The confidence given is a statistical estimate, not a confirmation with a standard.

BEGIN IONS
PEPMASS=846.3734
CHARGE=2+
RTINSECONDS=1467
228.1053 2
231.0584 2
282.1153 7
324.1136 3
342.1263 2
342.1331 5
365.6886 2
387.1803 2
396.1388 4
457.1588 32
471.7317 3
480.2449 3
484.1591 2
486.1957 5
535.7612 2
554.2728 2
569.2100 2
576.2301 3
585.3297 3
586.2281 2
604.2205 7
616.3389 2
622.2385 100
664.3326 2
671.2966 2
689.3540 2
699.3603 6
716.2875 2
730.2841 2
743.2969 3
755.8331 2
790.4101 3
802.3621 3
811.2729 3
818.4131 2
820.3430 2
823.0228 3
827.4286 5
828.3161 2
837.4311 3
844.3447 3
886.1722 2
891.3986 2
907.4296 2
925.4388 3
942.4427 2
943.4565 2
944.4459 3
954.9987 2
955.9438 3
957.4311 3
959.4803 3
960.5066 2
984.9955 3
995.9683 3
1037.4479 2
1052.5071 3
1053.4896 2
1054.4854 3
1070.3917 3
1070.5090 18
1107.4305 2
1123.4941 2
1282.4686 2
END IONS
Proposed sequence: ILTEQNQDQPEDDF (good)
Modified residues: none
Monoisotopic mass: 1690.7322 Da
Explained intensity: 61%
Backbone bonds with an ion: 6 of 13
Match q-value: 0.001
Protein: Serglycin (Srgn, P13609)
Observed mass: 1690.732 Da
Peak annotations:
- 396.1388: y(3)
- 457.1588: internal-PEDD
- 486.1957: internal-QNQD
- 585.3297: b(5)
- 604.2205: y(5)-H2O
- 622.2385: y(5)
- 699.3603: b(6)
- 827.4286: b(7)
- 925.4388: b(8)-NH3
- 942.4427: b(8)
- 1052.5071: b(9)-H2O
- 1053.4896: b(9)-NH3
- 1054.4854: b(9)-NH3 iso1
- 1070.5090: b(9)
- 1107.4305: y(9)

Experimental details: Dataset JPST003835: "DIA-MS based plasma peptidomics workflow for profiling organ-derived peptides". Sample organism: Mus musculus. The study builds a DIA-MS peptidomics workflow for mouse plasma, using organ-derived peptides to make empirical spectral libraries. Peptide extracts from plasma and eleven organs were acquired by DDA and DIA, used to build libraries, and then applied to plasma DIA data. The sample: material: plasma; extract: endogenous peptide extract. The analysis was done without digesting the sample with a protease. These spectra were measured on timsTOF HT.